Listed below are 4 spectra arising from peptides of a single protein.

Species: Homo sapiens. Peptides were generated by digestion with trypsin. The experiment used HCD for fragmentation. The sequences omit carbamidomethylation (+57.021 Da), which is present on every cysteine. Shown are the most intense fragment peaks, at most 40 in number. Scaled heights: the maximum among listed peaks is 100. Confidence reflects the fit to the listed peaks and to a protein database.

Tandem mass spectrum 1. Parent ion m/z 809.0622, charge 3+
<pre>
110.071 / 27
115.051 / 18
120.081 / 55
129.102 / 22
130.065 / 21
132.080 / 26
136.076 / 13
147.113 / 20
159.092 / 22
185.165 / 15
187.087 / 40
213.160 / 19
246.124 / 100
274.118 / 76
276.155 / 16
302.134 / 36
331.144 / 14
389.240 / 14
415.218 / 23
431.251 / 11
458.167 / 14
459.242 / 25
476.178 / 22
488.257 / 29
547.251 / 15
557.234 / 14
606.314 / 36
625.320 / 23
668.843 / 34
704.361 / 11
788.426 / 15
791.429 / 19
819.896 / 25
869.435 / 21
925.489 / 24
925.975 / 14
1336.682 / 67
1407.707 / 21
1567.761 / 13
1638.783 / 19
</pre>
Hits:
- SWSDVIVACAPWQHWNVLEK (0.99)
Fragment ions: 110.071 imm. H; 129.102 y1-H2O; 147.113 y1; 159.092 imm. W; 185.165 int(VI-CO); 213.160 int(VI); 246.124 a2; 274.118 b2; 276.155 y2; 302.134 int(SDV); 331.144 int(VAC); 389.240 y3; 415.218 int(SDVI); 458.167 b4-H2O; 476.178 b4; 557.234 b5-H2O; 668.843 y10²⁺; 704.361 y11²⁺; 788.426 y6; 819.896 y13²⁺; 869.435 y14²⁺; 925.489 y7; 925.975 y15²⁺; 1336.682 y10; 1407.707 y11; 1567.761 y12; 1638.783 y13

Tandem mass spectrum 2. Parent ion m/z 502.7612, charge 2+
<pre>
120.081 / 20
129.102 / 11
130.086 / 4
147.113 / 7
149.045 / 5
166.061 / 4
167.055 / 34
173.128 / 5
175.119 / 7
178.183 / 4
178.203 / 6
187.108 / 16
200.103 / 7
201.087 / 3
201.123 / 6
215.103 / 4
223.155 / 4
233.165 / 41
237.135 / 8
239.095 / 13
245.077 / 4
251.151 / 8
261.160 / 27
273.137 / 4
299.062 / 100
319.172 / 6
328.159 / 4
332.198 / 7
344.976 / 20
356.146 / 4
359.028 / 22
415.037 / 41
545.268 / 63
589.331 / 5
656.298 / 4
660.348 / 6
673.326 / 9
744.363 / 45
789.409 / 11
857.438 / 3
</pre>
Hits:
- FLAQPESGR (0.99)
Fragment ions: 120.081 imm. F; 175.119 y1; 200.103 int(AQ); 233.165 a2; 261.160 b2; 273.137 y5²⁺; 319.172 y3; 328.159 y6-H2O²⁺; 332.198 b3; 545.268 y5; 656.298 y6-NH3; 673.326 y6; 744.363 y7

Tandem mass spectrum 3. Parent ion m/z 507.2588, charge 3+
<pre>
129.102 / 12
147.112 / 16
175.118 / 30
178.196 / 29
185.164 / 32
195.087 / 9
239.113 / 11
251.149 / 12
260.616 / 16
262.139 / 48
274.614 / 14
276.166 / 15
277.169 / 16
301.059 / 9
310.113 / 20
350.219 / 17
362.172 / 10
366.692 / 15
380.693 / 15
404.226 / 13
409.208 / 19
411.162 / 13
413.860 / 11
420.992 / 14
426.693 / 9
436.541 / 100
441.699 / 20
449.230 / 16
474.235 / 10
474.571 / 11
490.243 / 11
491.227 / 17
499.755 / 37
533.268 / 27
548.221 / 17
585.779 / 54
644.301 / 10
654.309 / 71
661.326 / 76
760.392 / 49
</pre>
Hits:
- VLHGDTHVQEQTR (0.99)
Fragment ions: 175.118 y1; 185.164 a2; 195.087 int(HG); 239.113 int(TH); 251.149 int(LH); 276.166 y2; 310.113 int(HGD); 350.219 b3; 380.693 b7²⁺; 404.226 y3; 411.162 int(HGDT); 436.541 y11³⁺; 449.230 y7²⁺; 474.235 y12³⁺; 474.571 y12³⁺ M+1; 499.755 y8²⁺; 533.268 y4; 585.779 y10²⁺; 644.301 y5-NH3; 654.309 y11²⁺; 661.326 y5; 760.392 y6

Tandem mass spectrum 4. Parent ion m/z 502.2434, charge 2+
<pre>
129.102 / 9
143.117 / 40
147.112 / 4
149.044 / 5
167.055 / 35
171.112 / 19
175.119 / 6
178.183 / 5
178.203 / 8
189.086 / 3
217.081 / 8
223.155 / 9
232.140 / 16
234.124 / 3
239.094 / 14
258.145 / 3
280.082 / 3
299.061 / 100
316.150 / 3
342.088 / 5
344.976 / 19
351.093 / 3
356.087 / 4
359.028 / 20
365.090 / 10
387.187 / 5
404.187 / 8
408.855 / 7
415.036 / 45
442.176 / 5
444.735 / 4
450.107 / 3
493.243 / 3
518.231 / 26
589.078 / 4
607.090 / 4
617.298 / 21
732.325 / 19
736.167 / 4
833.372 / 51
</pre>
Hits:
- AVTDVNGDGR (0.99)
Fragment ions: 143.117 a2; 171.112 b2; 175.119 y1; 232.140 y2; 316.150 int(VTD); 387.187 b4; 404.187 y4; 518.231 y5; 617.298 y6; 732.325 y7; 833.372 y8

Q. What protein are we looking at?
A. Integrin alpha-IIb (ITGA2B, P08514).

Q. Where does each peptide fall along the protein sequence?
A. SWSDVIVACAPWQHWNVLEK (130-149), FLAQPESGR (162-170), AVTDVNGDGR (325-334), VLHGDTHVQEQTR (616-628).

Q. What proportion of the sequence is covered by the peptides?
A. The coverage comes to 52 of 1039 residues, or 5%.